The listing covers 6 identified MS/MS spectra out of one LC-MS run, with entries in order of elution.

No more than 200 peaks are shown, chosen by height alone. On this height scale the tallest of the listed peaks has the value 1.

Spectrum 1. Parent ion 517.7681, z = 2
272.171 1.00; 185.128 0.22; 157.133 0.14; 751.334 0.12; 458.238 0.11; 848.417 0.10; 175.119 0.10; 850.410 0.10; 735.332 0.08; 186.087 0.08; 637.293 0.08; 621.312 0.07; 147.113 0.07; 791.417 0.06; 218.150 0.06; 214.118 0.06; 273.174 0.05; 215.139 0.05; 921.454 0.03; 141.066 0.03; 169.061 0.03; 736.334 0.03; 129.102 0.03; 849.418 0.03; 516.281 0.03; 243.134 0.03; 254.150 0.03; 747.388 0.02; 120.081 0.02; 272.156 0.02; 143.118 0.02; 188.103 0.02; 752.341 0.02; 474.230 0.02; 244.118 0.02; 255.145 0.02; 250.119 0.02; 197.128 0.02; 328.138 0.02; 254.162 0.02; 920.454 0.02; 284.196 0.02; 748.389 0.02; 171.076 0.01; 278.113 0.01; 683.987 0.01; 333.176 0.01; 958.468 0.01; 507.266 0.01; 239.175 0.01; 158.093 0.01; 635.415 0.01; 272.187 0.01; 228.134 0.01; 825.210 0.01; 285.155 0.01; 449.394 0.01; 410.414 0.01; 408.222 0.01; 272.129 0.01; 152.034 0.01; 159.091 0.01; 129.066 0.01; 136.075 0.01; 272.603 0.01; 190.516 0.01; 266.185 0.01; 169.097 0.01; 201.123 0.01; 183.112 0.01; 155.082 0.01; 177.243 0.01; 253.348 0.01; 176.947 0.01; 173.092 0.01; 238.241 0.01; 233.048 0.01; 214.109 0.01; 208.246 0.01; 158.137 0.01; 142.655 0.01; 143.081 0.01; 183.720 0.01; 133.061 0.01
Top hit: LAVNYSDPR (prob. 0.99)
Cleavages seen: 6 of 8
Protein match: Tubulin like (THSYN_09885, A0A2K8U851)
Observed mass: 1033.522 Da
Order not shown by the fragments: L1-A2, S6-D7
Fragment matches: 136.075 Y immonium | 157.133 a2 | 158.093 y1-NH3 | 158.137 a2 isotope | 175.119 y1 | 185.128 b2 | 214.118 int(VN) | 250.119 int(NY-CO) | 254.162 y2-H2O | 255.145 y2-NH3 | 266.185 b3-H2O | 272.171 y2 | 273.174 y2 isotope | 278.113 int(NY) | 284.196 b3 | 285.155 int(AVN) | 474.230 y4 | 637.293 y5 | 751.334 y6 | 752.341 y6 isotope | 850.410 y7

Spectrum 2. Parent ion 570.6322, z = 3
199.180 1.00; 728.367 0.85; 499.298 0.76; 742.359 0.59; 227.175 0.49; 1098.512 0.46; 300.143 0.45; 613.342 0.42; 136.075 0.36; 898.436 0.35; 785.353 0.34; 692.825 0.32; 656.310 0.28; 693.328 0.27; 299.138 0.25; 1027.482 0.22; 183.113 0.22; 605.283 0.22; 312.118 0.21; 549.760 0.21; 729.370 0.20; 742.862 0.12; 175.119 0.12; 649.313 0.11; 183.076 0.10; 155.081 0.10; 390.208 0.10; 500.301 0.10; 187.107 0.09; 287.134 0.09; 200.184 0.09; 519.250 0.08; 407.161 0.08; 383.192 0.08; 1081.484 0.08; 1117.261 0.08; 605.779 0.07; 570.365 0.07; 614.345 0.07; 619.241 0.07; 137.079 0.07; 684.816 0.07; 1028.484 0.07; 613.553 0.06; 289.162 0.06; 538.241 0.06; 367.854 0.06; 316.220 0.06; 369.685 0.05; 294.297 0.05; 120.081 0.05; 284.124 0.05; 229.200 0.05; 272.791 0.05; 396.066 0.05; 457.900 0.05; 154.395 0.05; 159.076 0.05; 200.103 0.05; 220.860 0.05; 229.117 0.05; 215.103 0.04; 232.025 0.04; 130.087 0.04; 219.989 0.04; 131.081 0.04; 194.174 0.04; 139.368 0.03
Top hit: LIVSAQAEIEHETNR (prob. 0.99)
Cleavages seen: 12 of 14
Protein match: ATP synthase subunit b (atpF, A0A2K8UG84)
Observed mass: 1708.875 Da
Order not shown by the fragments: A5-Q6
Fragment matches: 131.081 int(SA-CO) | 159.076 int(SA) | 175.119 y1 | 187.107 int(VS) | 199.180 a2 | 200.103 int(AQ) | 200.184 a2 isotope | 227.175 b2 | 287.134 int(SAQ) | 289.162 y2 | 390.208 y3 | 519.250 y4 | 549.760 y9 2+ | 605.283 y10-NH3 2+ | 649.313 y11 2+ | 656.310 y5 | 692.825 y12 2+ | 693.328 y12 2+ isotope | 742.359 y13 2+ | 742.862 y13 2+ isotope | 785.353 y6 | 898.436 y7 | 1027.482 y8 | 1028.484 y8 isotope | 1081.484 y9-NH3 | 1098.512 y9

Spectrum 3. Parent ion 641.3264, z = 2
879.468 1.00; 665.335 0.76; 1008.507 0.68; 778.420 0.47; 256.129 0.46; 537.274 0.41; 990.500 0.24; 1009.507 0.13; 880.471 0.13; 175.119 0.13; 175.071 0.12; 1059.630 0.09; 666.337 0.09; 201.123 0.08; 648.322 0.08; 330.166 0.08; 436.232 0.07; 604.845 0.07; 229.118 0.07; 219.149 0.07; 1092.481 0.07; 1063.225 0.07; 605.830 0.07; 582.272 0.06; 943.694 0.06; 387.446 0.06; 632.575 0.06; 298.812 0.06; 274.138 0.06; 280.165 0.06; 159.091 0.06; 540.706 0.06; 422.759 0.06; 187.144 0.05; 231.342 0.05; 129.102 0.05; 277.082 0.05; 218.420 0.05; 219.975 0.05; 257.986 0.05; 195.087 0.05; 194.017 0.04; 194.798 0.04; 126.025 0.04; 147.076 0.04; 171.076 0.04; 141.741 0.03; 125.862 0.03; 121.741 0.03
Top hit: SSVETLQTNFR (prob. 0.99)
Cleavages seen: 8 of 10
Protein match: Uncharacterized protein (THSYN_15285, A0A2K8U9B1)
Observed mass: 1280.638 Da
Order not shown by the fragments: N9-F10
Fragment matches: 147.076 a2 | 175.071 b2 | 175.119 y1 | 201.123 int(VE-CO) | 229.118 int(VE) | 256.129 b3-H2O | 274.138 b3 | 330.166 int(VET) | 436.232 y3 | 537.274 y4 | 665.335 y5 | 666.337 y5 isotope | 778.420 y6 | 879.468 y7 | 880.471 y7 isotope | 990.500 y8-H2O | 1008.507 y8 | 1009.507 y8 isotope

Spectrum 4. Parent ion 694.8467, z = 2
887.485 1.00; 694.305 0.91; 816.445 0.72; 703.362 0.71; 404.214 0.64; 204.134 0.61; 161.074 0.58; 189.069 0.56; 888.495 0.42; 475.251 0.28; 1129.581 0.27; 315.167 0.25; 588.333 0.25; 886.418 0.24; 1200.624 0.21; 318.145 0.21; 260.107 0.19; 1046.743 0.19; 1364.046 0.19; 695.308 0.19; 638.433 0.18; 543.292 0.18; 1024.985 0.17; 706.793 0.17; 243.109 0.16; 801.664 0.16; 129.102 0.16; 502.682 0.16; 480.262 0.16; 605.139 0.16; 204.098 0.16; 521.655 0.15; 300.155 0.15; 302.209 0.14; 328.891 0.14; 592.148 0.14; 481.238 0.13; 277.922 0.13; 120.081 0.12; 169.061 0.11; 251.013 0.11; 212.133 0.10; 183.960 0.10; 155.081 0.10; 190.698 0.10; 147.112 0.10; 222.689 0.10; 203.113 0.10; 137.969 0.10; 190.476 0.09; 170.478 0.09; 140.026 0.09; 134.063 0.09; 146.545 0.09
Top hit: GMAGGQALDLAAEGK (prob. 0.99)
Cleavages seen: 10 of 14
Protein match: (2E,6E)-farnesyl diphosphate synthase (THSYN_23365, A0A2K8UDJ6)
Observed mass: 1387.679 Da
Order not shown by the fragments: G1-M2, G4-Q6, A12-E13
Fragment matches: 129.102 y1-H2O | 147.112 y1 | 161.074 a2 | 189.069 b2 | 204.134 y2 | 243.109 int(GGQ) | 260.107 b3 | 300.155 int(ALD) | 315.167 y3-H2O | 404.214 y4 | 475.251 y5 | 588.333 y6 | 703.362 y7 | 816.445 y8 | 887.485 y9 | 888.495 y9 isotope | 1129.581 y12 | 1200.624 y13

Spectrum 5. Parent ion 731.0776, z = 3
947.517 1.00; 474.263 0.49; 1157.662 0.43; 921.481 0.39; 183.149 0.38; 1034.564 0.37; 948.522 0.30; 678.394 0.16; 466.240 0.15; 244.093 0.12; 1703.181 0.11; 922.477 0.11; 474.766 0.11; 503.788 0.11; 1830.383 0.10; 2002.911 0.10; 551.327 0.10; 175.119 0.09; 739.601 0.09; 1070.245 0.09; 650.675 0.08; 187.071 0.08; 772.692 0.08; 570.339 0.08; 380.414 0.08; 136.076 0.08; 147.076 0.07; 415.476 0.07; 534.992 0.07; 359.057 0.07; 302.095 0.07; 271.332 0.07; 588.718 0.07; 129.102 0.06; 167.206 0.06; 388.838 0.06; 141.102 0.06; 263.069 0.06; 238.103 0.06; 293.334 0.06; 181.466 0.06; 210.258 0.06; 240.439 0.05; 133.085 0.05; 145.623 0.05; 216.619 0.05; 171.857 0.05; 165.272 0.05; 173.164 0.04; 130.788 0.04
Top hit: ISHQLVADGLPLPAYEQVLK (prob. 0.90)
Cleavages seen: 5 of 19
Protein match: Glycine--tRNA ligase alpha subunit (glyQ, A0A2K8U1Q9)
Observed mass: 2190.211 Da
Order not shown by the fragments: I1-Q4, L5-V6, A7-G9, P11-L12, P13-K20
Fragment matches: 129.102 y1-H2O | 136.076 Y immonium | 187.071 int(AD) | 244.093 int(ADG) | 466.240 b4 | 474.263 y8 2+ | 474.766 y8 2+ isotope | 678.394 b6 | 921.481 b9 | 922.477 b9 isotope | 947.517 y8 | 948.522 y8 isotope | 1034.564 b10 | 1157.662 y10

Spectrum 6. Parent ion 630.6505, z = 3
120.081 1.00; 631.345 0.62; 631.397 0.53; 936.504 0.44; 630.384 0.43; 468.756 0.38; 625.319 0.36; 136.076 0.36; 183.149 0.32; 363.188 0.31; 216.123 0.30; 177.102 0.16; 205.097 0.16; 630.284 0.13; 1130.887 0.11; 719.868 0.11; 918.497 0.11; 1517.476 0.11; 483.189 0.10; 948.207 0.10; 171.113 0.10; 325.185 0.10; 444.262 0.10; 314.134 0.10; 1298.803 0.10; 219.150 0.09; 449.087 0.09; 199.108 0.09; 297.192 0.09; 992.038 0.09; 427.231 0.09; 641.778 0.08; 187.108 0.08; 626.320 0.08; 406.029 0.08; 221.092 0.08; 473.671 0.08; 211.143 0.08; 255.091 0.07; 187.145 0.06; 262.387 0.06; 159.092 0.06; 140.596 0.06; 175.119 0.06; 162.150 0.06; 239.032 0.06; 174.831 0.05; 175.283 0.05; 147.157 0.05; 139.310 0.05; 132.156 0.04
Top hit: FGGPIYGFDPTIYVSEK (prob. 0.90)
Cleavages seen: 4 of 16
Protein match: 3-oxoacyl-[acyl-carrier-protein] synthase 2 (THSYN_16075, A0A2K8U9S1)
Observed mass: 1888.930 Da
Order not shown by the fragments: F1-G2, G3-D9, P10-I12, Y13-V14, S15-K17
Fragment matches: 120.081 F immonium | 136.076 Y immonium | 171.113 int(PT-CO) | 177.102 a2 | 183.149 int(PI-CO) | 187.108 int(VS) | 199.108 int(PT) | 205.097 b2 | 211.143 int(PI) | 221.092 int(YG) | 314.134 int(DPT) | 325.185 int(GGPI) | 363.188 y3 | 468.756 y8 2+ | 483.189 int(YGFD) | 625.319 y5 | 626.320 y5 isotope | 918.497 y8-H2O | 936.504 y8

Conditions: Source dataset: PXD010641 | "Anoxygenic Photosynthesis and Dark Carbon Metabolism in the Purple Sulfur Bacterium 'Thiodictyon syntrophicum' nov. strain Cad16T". Sample: Candidatus Thiodictyon syntrophicum str. Cad16. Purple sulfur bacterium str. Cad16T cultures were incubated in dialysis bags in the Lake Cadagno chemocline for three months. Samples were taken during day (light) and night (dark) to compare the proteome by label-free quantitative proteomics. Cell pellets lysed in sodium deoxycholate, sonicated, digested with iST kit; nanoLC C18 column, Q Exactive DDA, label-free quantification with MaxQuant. Experimental condition: strain: Cad16T; genome: GCA_002813775.1; material: cells from in situ dialysis bag culture; medium: autotrophic Pfennig's medium II; setting: Lake Cadagno chemocline, in situ. Protease used: trypsin. Acquisition: HCD on Q Exactive.